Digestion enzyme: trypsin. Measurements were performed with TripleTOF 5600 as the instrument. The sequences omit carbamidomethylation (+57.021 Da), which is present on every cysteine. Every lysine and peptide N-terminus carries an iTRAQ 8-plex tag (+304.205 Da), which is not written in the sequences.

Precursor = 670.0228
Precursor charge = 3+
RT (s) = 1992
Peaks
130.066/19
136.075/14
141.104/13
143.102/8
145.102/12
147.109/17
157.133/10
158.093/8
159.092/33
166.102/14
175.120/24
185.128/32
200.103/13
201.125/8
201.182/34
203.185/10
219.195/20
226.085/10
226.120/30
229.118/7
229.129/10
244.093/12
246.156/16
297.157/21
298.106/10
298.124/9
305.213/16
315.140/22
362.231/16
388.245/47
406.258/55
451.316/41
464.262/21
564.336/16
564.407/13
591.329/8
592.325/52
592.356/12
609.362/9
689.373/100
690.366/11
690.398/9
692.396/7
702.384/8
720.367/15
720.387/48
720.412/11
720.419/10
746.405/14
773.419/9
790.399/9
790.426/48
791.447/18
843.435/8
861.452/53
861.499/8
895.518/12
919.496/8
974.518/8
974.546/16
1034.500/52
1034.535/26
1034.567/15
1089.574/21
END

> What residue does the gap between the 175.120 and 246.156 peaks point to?
gap=71.036; residue=alanine (A); residue mass=71.037

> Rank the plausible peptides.
TWQAQDLATPQAFAR
P(correct): 99%

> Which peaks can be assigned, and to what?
{"int. LA-CO": 157.133, "y(1)-NH3": 158.093, "immonium W": 159.092, "y(1)": 175.120, "int. LA": 185.128, "int. QA": 200.103, "int. DL-CO": 201.125, "int. PQ": 226.120, "int. DL": 229.118, "y(2)-NH3": 229.129, "int. QD": 244.093, "y(2)": 246.156, "int. PQA": 297.157, "whole tag": 305.213, "b(1)": 406.258, "y(4)": 464.262, "a(2)": 564.336, "y(5)": 592.325, "y(6)": 689.373, "a(3)": 692.396, "b(3)-H2O": 702.384, "b(3)": 720.387, "b(4)-H2O": 773.419, "y(7)": 790.426, "b(4)": 791.447, "y(8)-H2O": 843.435, "y(8)": 861.452, "b(5)": 919.496, "y(9)": 974.546, "b(6)": 1034.535, "y(10)": 1089.574}

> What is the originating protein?
NAD-dependent protein deacylase sirtuin-5, mitochondrial (SIRT5, A0ABI7Y312), residues 79 to 93.

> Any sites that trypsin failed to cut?
None.

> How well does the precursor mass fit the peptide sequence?
Calc. m/z 670.0233, error -0.7 ppm.

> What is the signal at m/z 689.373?
The signal at m/z 689.373 corresponds to y(6), namely the last 6 residues (PQAFAR), charge 1+.